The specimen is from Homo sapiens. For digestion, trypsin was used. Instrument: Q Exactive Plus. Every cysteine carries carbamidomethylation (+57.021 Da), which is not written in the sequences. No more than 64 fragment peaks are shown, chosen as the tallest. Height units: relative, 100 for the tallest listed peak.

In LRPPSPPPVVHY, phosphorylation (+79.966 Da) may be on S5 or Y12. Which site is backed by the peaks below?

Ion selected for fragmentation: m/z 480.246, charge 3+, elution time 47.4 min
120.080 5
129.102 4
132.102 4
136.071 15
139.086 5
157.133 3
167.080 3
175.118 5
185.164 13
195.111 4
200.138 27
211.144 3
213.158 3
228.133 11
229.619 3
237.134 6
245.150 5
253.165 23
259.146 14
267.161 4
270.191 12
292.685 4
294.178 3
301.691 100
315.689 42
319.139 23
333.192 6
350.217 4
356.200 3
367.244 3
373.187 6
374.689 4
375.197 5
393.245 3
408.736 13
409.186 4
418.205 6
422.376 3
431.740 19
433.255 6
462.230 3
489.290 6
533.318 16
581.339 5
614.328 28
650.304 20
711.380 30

With the modification at S5, the peptide reads LRPPS[Phospho]PPPVVHY. Supporting ion data: y2 at 319.139, y5 at 614.328 and y6 at 711.380. Fit: S5, not Y12.

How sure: almost certain
Fragment matches:
319.139 y2
418.205 y3
259.146 y4^2
614.328 y5
711.380 y6
270.191 b2
367.244 b3
253.165 b2-NH3
350.217 b3-NH3
175.118 b3-H2O^2
533.318 b5-H3PO4
267.161 b5-H3PO4^2
315.689 b6-H3PO4^2
294.178 internal PPV
433.255 internal PVVH